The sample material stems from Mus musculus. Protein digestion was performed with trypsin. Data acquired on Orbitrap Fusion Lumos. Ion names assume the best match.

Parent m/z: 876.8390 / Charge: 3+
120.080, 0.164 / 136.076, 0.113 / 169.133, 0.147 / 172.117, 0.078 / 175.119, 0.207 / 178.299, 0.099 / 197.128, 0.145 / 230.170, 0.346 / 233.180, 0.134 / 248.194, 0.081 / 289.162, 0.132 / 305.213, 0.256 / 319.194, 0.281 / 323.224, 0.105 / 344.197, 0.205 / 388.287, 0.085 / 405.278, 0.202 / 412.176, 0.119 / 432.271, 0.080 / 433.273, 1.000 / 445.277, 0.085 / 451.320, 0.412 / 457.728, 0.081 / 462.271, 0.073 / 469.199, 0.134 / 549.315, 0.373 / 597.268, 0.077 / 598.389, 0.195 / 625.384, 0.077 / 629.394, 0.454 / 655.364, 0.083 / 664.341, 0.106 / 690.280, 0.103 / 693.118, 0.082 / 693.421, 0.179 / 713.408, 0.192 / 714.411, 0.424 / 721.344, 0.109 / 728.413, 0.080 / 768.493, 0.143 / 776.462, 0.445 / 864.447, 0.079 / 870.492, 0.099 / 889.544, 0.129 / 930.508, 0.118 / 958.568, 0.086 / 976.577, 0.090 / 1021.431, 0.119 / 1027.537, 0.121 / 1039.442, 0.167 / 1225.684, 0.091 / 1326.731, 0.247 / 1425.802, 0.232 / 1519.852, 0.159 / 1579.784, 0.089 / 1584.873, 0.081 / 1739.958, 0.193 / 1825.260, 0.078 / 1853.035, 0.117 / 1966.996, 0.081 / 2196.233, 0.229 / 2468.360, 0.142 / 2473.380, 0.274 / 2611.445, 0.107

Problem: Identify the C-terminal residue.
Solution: Arginine, R.

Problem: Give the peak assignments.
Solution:
y1 +R	175.12
y2 +N	289.16
y4 +FL	549.32
y5 +D	664.34
y7 +EK(+304.21)	1225.68
y8 +T	1326.73
y9 +V	1425.80
y9^2	713.41
y12 +SQV	1739.96
y13 +I	1853.04
y16 +PVF	2196.23
b1 +(+304.21)-Q	433.27
b3 +PV	629.39
b4 +F	776.46
b5 +I	889.54
b6 +S	976.58
b6-H2O	958.57
a1	405.28
int(PV-CO)	169.13
int(PV)	197.13
int(PVF)	344.20
Imm-F	120.08
intact tag	305.21

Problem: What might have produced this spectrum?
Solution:
1. (+304.21)-QPVFISQVVTEK(+304.21)DFLNR, confident